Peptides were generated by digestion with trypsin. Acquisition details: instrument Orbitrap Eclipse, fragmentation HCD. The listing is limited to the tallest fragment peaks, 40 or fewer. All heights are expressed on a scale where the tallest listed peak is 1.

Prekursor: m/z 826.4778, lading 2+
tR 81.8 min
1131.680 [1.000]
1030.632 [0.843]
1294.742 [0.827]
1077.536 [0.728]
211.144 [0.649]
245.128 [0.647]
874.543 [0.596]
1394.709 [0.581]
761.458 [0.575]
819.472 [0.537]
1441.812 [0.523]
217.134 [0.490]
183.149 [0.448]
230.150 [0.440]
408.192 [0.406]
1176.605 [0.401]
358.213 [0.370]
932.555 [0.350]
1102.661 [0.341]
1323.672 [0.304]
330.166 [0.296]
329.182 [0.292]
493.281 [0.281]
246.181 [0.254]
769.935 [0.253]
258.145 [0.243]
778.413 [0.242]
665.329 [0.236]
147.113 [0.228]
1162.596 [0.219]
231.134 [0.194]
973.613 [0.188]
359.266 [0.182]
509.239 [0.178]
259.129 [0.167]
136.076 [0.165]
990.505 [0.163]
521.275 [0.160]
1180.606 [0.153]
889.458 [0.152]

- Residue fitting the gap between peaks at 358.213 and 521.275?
  With a residue mass of 163.063, tyrosine (Y) matches the gap of 163.062.

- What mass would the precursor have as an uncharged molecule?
  1650.941 Da, found by subtracting 1.00728 from the m/z and multiplying the difference by 2.

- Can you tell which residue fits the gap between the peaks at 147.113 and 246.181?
  gap=99.068; residue=valine (V); residue mass=99.068

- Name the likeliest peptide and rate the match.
  * LPFYTGVLGMTLLVK, 99%

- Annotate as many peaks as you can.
  147.113 is y1 | 246.181 is y2 | 359.266 is y3 | 761.458 is y7 | 874.543 is y8 | 973.613 is y9 | 1030.632 is y10 | 1131.680 is y11 | 1294.742 is y12 | 1441.812 is y13 | 769.935 is y14^2 | 211.144 is b2 | 358.213 is b3 | 521.275 is b4 | 778.413 is b7 | 1180.606 is b11 | 1162.596 is b11-H2O | 183.149 is a2 | 493.281 is a4 | 217.134 is int(PF-CO) | 245.128 is int(PF) | 258.145 is int(TGV) | 408.192 is int(PFY) | 509.239 is int(PFYT) | 665.329 is int(PFYTGV) | 136.076 is imm. Y

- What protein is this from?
  Lactoylglutathione lyase (Glo1, A1Z6X6), residues 42 to 56.

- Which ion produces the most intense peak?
  The signal at m/z 1131.680 is annotated y11: the last 11 residues (TGVLGMTLLVK), charge 1+.

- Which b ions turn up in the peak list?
  b2, b3, b4, b7 and b11.